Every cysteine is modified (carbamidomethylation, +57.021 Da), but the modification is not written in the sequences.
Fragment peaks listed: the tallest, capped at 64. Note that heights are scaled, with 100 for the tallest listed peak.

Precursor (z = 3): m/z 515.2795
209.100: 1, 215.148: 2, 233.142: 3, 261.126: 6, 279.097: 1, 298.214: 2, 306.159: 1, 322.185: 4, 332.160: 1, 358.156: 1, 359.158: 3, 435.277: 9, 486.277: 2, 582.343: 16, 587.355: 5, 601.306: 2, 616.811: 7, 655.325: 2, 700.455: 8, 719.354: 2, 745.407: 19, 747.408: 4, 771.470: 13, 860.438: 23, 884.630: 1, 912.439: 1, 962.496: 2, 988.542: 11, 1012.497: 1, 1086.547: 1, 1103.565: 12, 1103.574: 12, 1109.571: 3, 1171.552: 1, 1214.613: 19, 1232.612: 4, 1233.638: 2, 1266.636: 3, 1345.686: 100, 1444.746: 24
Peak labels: y2 (322.185), internal-DKD (359.158), y3 (435.277), y4 (582.343), y9^2 (616.811), y5 (745.407), y6 (860.438), b8 (962.496), y7 (988.542), y8-NH3 (1086.547), y8 (1103.565), b9 (1109.571), y9-H2O (1214.613), y9 (1232.612), y10 (1345.686), y11 (1444.746)
First choice: VVLEDKDYFLFR, 0.99
Molecular formula: C74H110N16O20
Theoretical neutral mass: 1542.8082 Da
Error: +5.5 ppm
Share of listed intensity explained: 76%
Bond coverage: 10 of 11
From protein: 10 kDa heat shock protein, mitochondrial (hspe1.L, Q6NUG0)
Location: 81-92
Species: Xenopus laevis
Stretches of unproven order: F11-R12

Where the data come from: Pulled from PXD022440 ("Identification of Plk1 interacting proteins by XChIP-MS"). Taxonomy: Xenopus laevis. Sample details: material: chromatin immunoprecipitate from sperm nuclei replicated in egg extract; extract: formaldehyde cross-linked chromatin immunoprecipitation, in-gel tryptic digest. For digestion, trypsin was used. The instrument in this experiment was TripleTOF 4600.